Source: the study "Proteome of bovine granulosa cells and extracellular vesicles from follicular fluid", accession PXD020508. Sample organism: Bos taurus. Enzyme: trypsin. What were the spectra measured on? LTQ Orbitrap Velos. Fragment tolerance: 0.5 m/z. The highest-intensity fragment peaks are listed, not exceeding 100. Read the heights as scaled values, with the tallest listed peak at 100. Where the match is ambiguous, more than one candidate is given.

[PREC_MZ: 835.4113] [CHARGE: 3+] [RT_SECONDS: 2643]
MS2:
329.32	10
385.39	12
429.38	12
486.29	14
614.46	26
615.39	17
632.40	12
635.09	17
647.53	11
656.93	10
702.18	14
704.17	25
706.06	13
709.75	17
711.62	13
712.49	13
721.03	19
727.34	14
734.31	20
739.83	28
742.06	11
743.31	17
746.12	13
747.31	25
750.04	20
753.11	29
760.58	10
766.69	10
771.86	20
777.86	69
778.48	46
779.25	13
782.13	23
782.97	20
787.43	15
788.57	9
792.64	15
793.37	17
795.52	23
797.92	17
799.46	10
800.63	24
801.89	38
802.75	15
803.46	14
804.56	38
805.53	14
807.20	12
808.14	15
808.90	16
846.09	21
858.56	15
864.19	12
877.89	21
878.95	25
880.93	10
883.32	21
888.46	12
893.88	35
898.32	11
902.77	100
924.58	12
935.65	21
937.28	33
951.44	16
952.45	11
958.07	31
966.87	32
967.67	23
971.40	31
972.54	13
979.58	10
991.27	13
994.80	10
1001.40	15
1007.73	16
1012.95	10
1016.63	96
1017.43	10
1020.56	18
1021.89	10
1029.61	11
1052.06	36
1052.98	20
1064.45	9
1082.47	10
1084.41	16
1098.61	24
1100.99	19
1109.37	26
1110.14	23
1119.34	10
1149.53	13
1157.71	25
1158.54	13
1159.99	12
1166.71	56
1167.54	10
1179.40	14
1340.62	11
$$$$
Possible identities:
1) TANDAVELHIKNVQHSDQGHYK (confidence 99%)
Calculated mass: 2503.2204 Da; Matched intensity: 35%; Backbone bonds with an ion: 14 of 21; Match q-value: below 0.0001; Species: Bos taurus; Precursor neutral mass: 2503.212 Da
Marked peaks: y15²⁺ = 902.77 | y17²⁺ = 1016.63 | y13²⁺ = 777.86 | y20²⁺ = 1166.71 | y20³⁺ = 778.48 | y21³⁺ = 801.89 | y18²⁺ = 1052.06 | b17²⁺ = 937.28 | y16²⁺ = 966.87 | y8 = 971.40 | y6 = 747.31 | y14²⁺ = 846.09 | y12²⁺ = 721.03 | b9 = 951.44 | y4-H2O or y8²⁺ = 486.29 | y8 13C = 972.54 | y5 = 632.40 | b9 13C = 952.45 | b19²⁺ = 1029.61 | y11²⁺ = 656.93 | b10 = 1064.45